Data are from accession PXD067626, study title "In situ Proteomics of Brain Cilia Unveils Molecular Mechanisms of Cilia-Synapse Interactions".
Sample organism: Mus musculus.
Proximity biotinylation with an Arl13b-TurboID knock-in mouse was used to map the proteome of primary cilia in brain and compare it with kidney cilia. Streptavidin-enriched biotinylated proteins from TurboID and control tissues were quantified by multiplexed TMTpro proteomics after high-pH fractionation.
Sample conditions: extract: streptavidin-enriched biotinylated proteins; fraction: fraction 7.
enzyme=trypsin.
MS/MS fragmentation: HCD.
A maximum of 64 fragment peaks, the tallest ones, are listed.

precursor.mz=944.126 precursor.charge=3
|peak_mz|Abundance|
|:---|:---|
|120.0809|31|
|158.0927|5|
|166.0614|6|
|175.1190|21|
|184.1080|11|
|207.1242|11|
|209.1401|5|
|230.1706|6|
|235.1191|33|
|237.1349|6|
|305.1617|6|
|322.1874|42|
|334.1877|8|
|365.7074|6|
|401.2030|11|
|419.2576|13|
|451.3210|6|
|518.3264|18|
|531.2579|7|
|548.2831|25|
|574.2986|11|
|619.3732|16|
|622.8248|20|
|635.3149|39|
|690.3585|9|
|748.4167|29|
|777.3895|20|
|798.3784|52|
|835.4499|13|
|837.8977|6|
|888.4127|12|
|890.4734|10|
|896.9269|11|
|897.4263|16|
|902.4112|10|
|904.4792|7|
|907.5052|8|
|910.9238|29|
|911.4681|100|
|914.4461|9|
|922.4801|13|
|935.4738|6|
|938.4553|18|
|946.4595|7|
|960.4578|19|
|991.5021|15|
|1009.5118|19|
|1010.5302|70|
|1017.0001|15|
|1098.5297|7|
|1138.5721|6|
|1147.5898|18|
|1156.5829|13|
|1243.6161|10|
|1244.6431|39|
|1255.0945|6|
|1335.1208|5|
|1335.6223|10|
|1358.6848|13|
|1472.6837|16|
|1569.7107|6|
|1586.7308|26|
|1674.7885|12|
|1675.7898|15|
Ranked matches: {"[+304.2071]-NVTESSSFSGGDNPHVLYSPEFR": "99%"}
PTMs: a TMTpro tag on the N-terminus | Theoretical neutral mass: 2829.3530 Da | Matched intensity: 84% | Bonds covered: 19 of 22 | Organism: Mus musculus | Precursor neutral mass: 2829.356 Da
Peak labels:
120.0809: imm(F)
158.0927: y1-NH3
175.1190: y1
207.1242: int PH-CO
209.1401: int HV-CO
235.1191: int PH
237.1349: int HV
305.1617: y2-NH3
322.1874: y2
334.1877: int PHV
419.2576: b1
518.3264: b2
531.2579: y4-NH3
548.2831: y4
574.2986: y9++
619.3732: b3
622.8248: y10++
635.3149: y5
748.4167: b4
798.3784: y6
835.4499: b5
837.8977: y15++
902.4112: b15-NH3++
910.9238: b15++
911.4681: y7
922.4801: b6
938.4553: prec-NH3+++
960.4578: b16++
991.5021: b7-H2O
1009.5118: b7
1010.5302: y8
1017.0001: b17++
1098.5297: b18++
1138.5721: b8-H2O
1147.5898: y9
1156.5829: b8
1243.6161: b9
1244.6431: y10
1255.0945: b21++
1358.6848: y11
1472.6837: b12
1569.7107: b13-NH3
1586.7308: b13
1674.7885: y15
1675.7898: y15 iso1